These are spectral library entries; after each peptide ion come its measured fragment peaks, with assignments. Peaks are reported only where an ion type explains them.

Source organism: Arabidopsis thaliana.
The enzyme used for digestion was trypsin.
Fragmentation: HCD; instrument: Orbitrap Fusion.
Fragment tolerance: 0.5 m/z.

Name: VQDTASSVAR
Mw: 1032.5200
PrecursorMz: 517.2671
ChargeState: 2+
productMz: [211.1,228.1,325.0,327.2,343.2,432.2,458.8,519.3,520.2,590.4,591.4,691.4,806.4,807.5]
rel_int: [168,163,30,45,76,60,188,223,100,225,71,233,1000,546]
label: ["b2-NH3+","b2+","b3-H2O+","y3-H2O+","b3+","y4+","y9-H2O++","y5+","y5+ iso1","y6+","y6+ iso1","y7+","y8+","y8+ iso1"]
Conf.: 0.99

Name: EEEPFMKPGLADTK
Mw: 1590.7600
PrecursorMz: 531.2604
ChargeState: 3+
productMz: [230.1,231.1,241.1,248.1,259.0,351.2,415.7,434.2,602.8,701.4,702.3,960.5,961.3]
rel_int: [130,283,544,556,192,75,102,86,278,1000,206,187,140]
label: ["y2-H2O+","a2+ or y2-NH3+","b2-H2O+","y2+","b2+","y7++","y8++","y4+","y11++","y7+","y7+ iso1","y9+","y9+ iso1"]
Conf.: 0.99